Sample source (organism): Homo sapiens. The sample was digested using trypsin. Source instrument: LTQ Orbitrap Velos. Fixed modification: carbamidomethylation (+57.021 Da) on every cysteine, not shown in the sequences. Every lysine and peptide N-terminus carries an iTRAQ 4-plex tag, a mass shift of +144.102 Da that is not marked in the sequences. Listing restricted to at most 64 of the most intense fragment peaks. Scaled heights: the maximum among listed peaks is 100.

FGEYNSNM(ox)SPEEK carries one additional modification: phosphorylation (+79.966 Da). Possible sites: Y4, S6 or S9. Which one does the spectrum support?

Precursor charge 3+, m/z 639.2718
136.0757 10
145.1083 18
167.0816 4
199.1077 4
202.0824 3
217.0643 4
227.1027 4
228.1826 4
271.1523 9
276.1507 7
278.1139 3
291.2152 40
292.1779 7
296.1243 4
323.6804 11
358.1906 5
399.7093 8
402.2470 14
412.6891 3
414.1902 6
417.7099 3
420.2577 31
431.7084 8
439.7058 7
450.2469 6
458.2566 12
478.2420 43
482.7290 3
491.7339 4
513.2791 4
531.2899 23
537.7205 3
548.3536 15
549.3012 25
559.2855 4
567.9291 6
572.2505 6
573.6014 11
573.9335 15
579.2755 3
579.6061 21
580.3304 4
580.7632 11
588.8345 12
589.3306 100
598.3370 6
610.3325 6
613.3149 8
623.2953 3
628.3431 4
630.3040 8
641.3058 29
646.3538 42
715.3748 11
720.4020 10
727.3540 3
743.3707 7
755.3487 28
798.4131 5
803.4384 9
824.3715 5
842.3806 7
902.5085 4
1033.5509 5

The modified residue is S9: FGEYNSNM(ox)S(ph)PEEK. The assignment to S9 agrees with y7 2+ at 537.7205 and b6 at 842.3806, while the assignment to S6 does not. The evidence from b4 at 641.3058, b5 at 755.3487 and b6 at 842.3806 fits S9 and not Y4.

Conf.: confident, 99%
Fragment assignments: 136.0757 = immonium Y | 145.1083 = intact tag | 199.1077 = int. PE-CO | 202.0824 = int. NS | 227.1027 = int. PE | 278.1139 = int. YN | 291.2152 = y1 | 292.1779 = b1 | 323.6804 = y4 2+ | 358.1906 = y5-H3PO4 2+ | 402.2470 = y2-H2O | 420.2577 = y2 | 431.7084 = y6-H3PO4 2+ | 450.2469 = a3 | 478.2420 = b3 | 531.2899 = y3-H2O | 537.7205 = y7 2+ | 549.3012 = y3 | 613.3149 = a4 | 623.2953 = b4-H2O | 628.3431 = y4-H2O | 641.3058 = b4 | 646.3538 = y4 | 715.3748 = y5-H3PO4 | 727.3540 = a5 | 755.3487 = b5 | 824.3715 = b6-H2O | 842.3806 = b6